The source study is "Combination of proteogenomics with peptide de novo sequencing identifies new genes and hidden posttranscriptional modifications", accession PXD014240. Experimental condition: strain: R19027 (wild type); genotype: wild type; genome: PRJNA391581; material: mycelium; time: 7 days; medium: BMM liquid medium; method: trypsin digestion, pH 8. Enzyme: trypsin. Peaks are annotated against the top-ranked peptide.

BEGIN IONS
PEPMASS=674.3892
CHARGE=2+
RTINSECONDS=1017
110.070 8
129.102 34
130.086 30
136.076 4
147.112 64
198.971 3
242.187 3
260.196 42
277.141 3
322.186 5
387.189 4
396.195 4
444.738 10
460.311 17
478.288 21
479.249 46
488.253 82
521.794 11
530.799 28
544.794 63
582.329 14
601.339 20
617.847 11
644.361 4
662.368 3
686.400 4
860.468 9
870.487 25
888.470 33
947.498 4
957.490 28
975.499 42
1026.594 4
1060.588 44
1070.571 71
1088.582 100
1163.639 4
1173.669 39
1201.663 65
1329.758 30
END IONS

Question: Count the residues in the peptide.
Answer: 12 residues.

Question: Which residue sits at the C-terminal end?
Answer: Lysine, i.e. K.

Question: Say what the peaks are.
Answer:
m/z 110.070: immonium H
m/z 129.102: y1-H2O
m/z 130.086: y1-NH3
m/z 147.112: y1
m/z 242.187: y2-H2O
m/z 260.196: y2
m/z 322.186: b3
m/z 444.738: b8^2
m/z 460.311: y4
m/z 478.288: b4
m/z 479.249: b9-H2O^2
m/z 488.253: b9^2
m/z 544.794: b10^2
m/z 582.329: y10^2
m/z 601.339: b11^2
m/z 617.847: y11^2
m/z 644.361: b6-H2O
m/z 662.368: b6
m/z 686.400: y6
m/z 860.468: a8
m/z 870.487: y8
m/z 888.470: b8
m/z 947.498: a9
m/z 957.490: b9-H2O
m/z 975.499: b9
m/z 1026.594: y9
m/z 1060.588: a10
m/z 1070.571: b10-H2O
m/z 1088.582: b10
m/z 1163.639: y10
m/z 1173.669: a11
m/z 1201.663: b11

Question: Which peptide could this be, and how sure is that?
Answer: IAHRPSPESLIK
Confidence in the match: 99%